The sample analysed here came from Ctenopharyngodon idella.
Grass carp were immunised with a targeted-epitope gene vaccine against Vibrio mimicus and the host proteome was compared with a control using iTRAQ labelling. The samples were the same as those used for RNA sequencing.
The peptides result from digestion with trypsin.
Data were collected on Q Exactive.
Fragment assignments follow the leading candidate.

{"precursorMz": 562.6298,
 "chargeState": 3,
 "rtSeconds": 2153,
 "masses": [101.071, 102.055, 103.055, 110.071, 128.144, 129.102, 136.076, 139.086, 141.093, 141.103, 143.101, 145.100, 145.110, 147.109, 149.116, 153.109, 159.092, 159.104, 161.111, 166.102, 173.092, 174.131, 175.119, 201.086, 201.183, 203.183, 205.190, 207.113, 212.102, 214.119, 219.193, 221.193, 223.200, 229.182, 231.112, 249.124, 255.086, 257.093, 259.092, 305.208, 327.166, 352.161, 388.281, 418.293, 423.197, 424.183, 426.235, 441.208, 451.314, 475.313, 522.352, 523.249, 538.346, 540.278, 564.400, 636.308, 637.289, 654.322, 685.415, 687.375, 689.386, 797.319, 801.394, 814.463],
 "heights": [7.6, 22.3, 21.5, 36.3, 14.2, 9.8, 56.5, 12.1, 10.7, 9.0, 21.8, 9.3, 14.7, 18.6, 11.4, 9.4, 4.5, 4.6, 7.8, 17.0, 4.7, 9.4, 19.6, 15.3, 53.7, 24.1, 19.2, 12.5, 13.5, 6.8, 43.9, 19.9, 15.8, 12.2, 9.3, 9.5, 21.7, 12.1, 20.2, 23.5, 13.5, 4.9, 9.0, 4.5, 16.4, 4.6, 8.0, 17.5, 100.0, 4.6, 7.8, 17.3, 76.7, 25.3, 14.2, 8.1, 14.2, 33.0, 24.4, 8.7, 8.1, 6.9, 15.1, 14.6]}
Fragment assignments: 451.314 -> y(1), 538.346 -> y(2), 685.415 -> y(3), 814.463 -> y(4), 212.102 -> b(2), 441.208 -> b(5), 540.278 -> b(6), 654.322 -> b(7), 801.394 -> b(8), 352.161 -> b(4)-H2O, 423.197 -> b(5)-H2O, 424.183 -> b(5)-NH3, 523.249 -> b(6)-NH3, 636.308 -> b(7)-H2O, 637.289 -> b(7)-NH3, 327.166 -> int. PGTA, 426.235 -> int. PGTAV, 102.055 -> imm. E
Sequences that fit:
  NPGTAVNFAEFSK[iTRAQ8plex] (prob. 99%)
Chemical formula: C69[13C]7H116N19[15N]O23
Matched intensity: 38%
Bond coverage: 9 of 12
Organism: Ctenopharyngodon idella
Order taken from the database: N1-P2, G3-A5